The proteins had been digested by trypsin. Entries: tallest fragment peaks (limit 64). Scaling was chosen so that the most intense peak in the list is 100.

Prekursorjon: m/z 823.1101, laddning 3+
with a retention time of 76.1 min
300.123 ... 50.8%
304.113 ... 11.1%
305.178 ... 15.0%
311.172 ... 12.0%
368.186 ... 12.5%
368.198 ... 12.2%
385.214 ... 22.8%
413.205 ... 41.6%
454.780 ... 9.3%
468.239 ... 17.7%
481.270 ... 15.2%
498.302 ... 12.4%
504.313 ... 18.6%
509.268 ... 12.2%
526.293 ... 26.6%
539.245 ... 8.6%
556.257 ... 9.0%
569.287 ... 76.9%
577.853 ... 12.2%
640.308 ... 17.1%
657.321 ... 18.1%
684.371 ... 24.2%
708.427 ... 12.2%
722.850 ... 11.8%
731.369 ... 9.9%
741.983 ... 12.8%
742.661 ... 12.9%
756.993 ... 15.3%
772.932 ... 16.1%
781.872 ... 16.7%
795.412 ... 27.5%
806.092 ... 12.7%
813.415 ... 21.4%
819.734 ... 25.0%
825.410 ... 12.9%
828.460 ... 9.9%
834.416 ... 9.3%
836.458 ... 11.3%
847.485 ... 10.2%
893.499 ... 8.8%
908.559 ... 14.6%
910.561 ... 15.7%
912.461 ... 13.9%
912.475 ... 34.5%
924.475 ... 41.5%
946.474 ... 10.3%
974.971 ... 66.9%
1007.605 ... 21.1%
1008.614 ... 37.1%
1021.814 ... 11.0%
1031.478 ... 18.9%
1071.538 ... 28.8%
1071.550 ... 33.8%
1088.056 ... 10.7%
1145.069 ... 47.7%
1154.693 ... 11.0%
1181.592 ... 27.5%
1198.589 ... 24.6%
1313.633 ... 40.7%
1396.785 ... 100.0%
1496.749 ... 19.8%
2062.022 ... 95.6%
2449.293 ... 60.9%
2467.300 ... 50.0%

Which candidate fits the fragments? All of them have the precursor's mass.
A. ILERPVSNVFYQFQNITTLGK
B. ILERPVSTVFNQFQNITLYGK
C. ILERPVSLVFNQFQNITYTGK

Final answer: C, ILERPVSLVFNQFQNITYTGK. The b and y ion matches total 1 for A, 2 for B and 16 for C.

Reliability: 0.99
Peak identities:
* 305.178 = y3
* 468.239 = y4
* 569.287 = y5
* 924.475 = y8
* 1071.550 = y9
* 1313.633 = y11
* 657.321 = y11^2
* 708.427 = b6
* 908.559 = b8
* 454.780 = b8^2
* 1007.605 = b9
* 504.313 = b9^2
* 1154.693 = b10
* 577.853 = b10^2
* 1396.785 = b12
* 836.458 = b14^2
* 893.499 = b15^2
* 1181.592 = y10-18